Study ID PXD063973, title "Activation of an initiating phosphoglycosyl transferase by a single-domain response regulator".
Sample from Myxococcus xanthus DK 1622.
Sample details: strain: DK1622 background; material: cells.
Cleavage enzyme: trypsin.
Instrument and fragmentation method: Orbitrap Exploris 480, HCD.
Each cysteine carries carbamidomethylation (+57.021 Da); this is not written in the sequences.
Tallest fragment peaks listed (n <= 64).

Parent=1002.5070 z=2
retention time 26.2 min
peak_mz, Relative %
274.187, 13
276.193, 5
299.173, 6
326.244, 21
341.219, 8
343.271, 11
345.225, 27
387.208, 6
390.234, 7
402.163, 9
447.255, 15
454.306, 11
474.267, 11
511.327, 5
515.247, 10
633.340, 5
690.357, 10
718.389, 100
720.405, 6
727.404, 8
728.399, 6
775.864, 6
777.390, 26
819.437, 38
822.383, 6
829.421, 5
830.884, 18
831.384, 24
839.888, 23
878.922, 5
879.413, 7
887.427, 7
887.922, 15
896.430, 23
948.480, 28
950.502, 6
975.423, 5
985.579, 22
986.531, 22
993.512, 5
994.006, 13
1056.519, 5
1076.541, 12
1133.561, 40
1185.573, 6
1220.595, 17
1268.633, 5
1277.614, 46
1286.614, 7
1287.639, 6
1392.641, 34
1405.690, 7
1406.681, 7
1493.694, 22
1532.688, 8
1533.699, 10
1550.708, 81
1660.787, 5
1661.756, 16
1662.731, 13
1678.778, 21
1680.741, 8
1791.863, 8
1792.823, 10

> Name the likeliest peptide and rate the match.
LVIQGTDGSGQETPFEAVR
Chance of being right: 0.99

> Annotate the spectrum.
[(274.187, "y2"), (299.173, "internal IQG"), (326.244, "b3"), (341.219, "internal VIQ"), (345.225, "y3"), (402.163, "internal QGTD"), (454.306, "b4"), (474.267, "y4"), (511.327, "b5"), (718.389, "y6"), (727.404, "b7"), (775.864, "y15^2+"), (819.437, "y7"), (830.884, "y16-H2O^2+"), (831.384, "y16-H2O^2+ iso1"), (839.888, "y16^2+"), (887.427, "y17-H2O^2+"), (887.922, "y17-NH3^2+"), (896.430, "y17^2+"), (948.480, "y8"), (1076.541, "y9"), (1133.561, "y10"), (1185.573, "b12"), (1220.595, "y11"), (1277.614, "y12"), (1286.614, "b13"), (1392.641, "y13"), (1493.694, "y14"), (1532.688, "y15-H2O"), (1533.699, "y15-H2O iso1"), (1550.708, "y15"), (1661.756, "y16-NH3"), (1678.778, "y16"), (1791.863, "y17")]

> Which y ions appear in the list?
y2, y3, y4, y6, y7, y8, y9, y10, y11, y12, y13, y14, y15, y16 and y17.

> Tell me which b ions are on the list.
b3, b4, b5, b7, b12 and b13.

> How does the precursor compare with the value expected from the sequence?
That is an error of +1.7 ppm, since the calculated m/z is 1002.5053.